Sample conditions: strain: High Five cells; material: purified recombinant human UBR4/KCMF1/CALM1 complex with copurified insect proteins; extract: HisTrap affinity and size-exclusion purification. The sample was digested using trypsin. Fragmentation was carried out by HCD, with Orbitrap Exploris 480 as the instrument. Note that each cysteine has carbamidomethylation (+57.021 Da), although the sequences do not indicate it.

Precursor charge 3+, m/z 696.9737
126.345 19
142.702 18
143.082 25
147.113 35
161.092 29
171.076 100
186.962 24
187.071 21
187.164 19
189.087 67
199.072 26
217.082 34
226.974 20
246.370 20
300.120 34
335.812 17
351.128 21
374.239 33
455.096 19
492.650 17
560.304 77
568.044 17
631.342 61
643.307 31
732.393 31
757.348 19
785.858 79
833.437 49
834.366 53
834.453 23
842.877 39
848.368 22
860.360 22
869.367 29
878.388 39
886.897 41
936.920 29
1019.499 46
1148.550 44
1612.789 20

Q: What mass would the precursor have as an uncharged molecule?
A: That works out to 2087.899 Da: (m/z − 1.00728) × 3.

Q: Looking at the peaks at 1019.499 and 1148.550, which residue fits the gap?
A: With a residue mass of 129.043, glutamate (E) matches the gap of 129.051.

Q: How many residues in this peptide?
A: 20 residues.

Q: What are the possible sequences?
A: ESTSNGNNHEGETTAGENIK, confident, 99%

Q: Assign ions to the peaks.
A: y1 = 147.113, internal EG = 187.071, a2 = 189.087, b2-H2O = 199.072, b2 = 217.082, b3-H2O = 300.120, y3 = 374.239, y5 = 560.304, y6 = 631.342, y12++ = 643.307, y7 = 732.393, y14++ = 757.348, y15++ = 785.858, y8 = 833.437, y16-NH3++ = 834.366, y16++ = 842.877, y18++ = 936.920, y10 = 1019.499, y11 = 1148.550

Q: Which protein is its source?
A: Uncharacterized protein LOC113494676 isoform X1 (LOC113494676, A0A7E5VKP1), residues 112 to 131.

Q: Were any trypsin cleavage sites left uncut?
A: There are none.